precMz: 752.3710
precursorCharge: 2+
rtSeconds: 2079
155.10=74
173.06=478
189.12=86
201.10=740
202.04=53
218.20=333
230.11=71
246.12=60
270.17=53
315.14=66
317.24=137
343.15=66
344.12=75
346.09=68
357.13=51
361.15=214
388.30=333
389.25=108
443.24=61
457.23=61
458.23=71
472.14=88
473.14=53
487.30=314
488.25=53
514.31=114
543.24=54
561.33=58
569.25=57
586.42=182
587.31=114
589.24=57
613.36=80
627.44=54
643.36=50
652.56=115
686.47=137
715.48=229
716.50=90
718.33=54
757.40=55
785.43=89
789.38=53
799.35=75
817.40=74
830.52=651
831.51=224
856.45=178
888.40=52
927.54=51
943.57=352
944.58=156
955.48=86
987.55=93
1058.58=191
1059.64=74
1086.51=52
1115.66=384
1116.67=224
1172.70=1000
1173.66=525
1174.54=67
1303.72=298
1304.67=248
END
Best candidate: AEMGGDLDEVVAVAK, probability 99%
Modifications: none
Chemical formula: C63H106N16O24S
Theoretical neutral mass: 1502.7287 Da
Mass error: -0.8 ppm
Observed mass: 1502.727 Da
Order not shown by the fragments: A1-E2, A14-K15
Peak annotations:
ion	m/z
y12	1172.70
b2	201.10
y8	830.52
y12 13C	1173.66
a2	173.06
y11	1115.66
y9	943.57
y4	388.30
y2	218.20
y5	487.30
y13	1303.72
y13 13C	1304.67
y7	715.48
y8 13C	831.51
y11 13C	1116.67
a4	361.15
y10	1058.58
y6	586.42
y9 13C	944.58
y3	317.24
y13++	652.56
y7 13C	716.50
y10 13C	1059.64
b3-NH3	315.14
b6	561.33
b6-H2O	543.24
y5 13C	488.25
b8	789.38
y13-H2O++	643.36

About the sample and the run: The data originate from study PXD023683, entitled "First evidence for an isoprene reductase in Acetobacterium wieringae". Recorded for this sample: organism: enrichment culture (Acetobacterium wieringae and Comamonas sp.); material: cells; medium: H2/bicarbonate minimal medium; treatment: no isoprene; time: 10 days. Cleaved with trypsin. Setup: Orbitrap Fusion Lumos, HCD. The fragment scans are low resolution (about ±0.5 m/z).